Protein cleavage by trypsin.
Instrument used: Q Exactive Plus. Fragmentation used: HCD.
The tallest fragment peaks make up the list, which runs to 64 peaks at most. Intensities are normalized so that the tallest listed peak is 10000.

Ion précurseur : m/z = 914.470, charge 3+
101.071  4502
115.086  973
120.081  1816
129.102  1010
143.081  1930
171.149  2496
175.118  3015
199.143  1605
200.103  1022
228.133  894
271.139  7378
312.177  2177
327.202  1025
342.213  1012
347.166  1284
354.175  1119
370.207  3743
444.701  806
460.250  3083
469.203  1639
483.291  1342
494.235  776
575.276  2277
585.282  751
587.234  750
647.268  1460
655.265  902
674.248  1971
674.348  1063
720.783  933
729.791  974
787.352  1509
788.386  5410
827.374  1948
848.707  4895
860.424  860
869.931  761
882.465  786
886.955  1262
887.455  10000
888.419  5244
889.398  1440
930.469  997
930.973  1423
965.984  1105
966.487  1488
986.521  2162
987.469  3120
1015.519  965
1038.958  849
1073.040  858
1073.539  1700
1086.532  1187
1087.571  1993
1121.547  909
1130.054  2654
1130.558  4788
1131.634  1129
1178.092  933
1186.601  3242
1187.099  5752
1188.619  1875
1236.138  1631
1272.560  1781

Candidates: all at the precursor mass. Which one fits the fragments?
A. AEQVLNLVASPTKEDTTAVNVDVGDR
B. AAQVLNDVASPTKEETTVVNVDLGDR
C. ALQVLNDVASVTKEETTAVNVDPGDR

B: AAQVLNDVASPTKEETTVVNVDLGDR. Series b and y, matched ions: 2 for A, 23 for B and 2 for C.

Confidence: almost certain
Labelled peaks:
  101.071 Q immonium
  115.086 a(2)
  143.081 b(2)
  171.149 int. VV-CO
  175.118 y(1)
  199.143 int. VV
  200.103 int. AQ
  228.133 int. QV
  271.139 b(3)
  327.202 int. VLN
  342.213 a(4)
  347.166 y(3)
  370.207 b(4)
  460.250 y(4)
  483.291 b(5)
  575.276 y(5)
  585.282 int. PTKEE
  674.348 y(6)
  788.386 y(7)
  869.931 b(17)-NH3++
  882.465 b(9)
  886.955 y(16)++
  887.455 y(8)
  930.469 y(17)++
  930.973 y(17)++ M+1
  965.984 y(18)++
  966.487 y(18)++ M+1
  986.521 y(9)
  1015.519 y(19)++
  1073.040 y(20)++
  1073.539 y(20)++ M+1
  1087.571 y(10)
  1121.547 y(21)-NH3++
  1130.054 y(21)++
  1130.558 y(21)++ M+1
  1178.092 y(22)-NH3++
  1186.601 y(22)++
  1187.099 y(22)++ M+1
  1188.619 y(11)
  1236.138 y(23)++